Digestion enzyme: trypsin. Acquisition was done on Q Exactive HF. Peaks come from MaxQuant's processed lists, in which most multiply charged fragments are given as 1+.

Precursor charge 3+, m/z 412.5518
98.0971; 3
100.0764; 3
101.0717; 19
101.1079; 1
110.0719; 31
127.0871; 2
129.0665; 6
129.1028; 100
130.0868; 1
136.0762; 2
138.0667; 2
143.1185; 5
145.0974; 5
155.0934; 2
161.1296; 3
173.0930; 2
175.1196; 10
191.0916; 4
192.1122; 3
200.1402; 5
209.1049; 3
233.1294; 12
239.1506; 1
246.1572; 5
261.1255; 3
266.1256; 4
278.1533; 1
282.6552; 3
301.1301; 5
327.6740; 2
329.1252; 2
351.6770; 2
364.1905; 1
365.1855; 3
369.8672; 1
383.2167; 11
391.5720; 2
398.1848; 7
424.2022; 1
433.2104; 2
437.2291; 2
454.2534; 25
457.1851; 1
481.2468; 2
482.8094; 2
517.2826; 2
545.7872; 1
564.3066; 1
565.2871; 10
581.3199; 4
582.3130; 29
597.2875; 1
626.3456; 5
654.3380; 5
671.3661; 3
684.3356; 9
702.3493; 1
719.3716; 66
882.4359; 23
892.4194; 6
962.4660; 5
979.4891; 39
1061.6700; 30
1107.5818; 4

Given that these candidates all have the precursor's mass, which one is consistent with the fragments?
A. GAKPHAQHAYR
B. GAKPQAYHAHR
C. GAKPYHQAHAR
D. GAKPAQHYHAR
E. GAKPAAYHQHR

C, i.e. GAKPYHQAHAR. Tally of matched b and y ions: 5 for A, 7 for B, 14 for C, 8 for D and 5 for E.

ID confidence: 99%
Marked peaks: a2 (101.0717), K immonium (101.1079), H immonium (110.0719), b2 (129.0665), Y immonium (136.0762), y1 (175.1196), y3^2 (192.1122), int AK (200.1402), int AH (209.1049), int PY-28 (233.1294), b3-18 (239.1506), y2 (246.1572), int PY (261.1255), int HQ (266.1256), int YH (301.1301), b6^2 (327.6740), y6-17^2 (351.6770), y9^3 (369.8672), y3 (383.2167), int PYH (398.1848), y7-17^2 (433.2104), y4-17 (437.2291), y4 (454.2534), b5 (517.2826), y9-17^2 (545.7872), y5-17 (565.2871), y5 (582.3130), a6 (626.3456), b6 (654.3380), y6-17 (702.3493), y6 (719.3716), y7 (882.4359), y8-17 (962.4660), y8 (979.4891), y9 (1107.5818)